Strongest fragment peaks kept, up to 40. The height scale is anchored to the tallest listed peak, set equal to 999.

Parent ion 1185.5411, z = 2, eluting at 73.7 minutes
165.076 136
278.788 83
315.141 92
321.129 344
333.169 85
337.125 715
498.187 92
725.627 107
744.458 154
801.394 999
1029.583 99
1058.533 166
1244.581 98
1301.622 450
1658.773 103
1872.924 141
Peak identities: 801.394 (y7), 1058.533 (y10), 1244.581 (y12), 1301.622 (y13), 1658.773 (y16)
Proposed sequence: GWSYFAEDIGDAGSIPEELGEK, probability 0.60
Precursor neutral mass: 2369.068 Da

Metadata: Organism of origin: Saccharomyces cerevisiae. The study tests whether N-terminal acetyltransferases NatA, NatB and NatC bind translating ribosomes that make specific sets of proteins, especially mitochondrial precursors for NatC. Protein A-tagged catalytic subunits (Ard1p, Nat3p, Mak3p) were immunoprecipitated by selective translating ribosome affinity purification, with an untagged strain as control. Co-purified proteins were identified by label-free LC-MS/MS in two independent experiments. Conditions of this sample: strain: BY4741; material: cells; genotype: NAT3-protein A tagged; treatment: bait Nat3p (NatB); extract: IgG affinity purification of translating ribosomes (sel-TRAP). The peptides come from proteins digested with trypsin. The mass spectrometer used was Q Exactive, with HCD as the fragmentation method.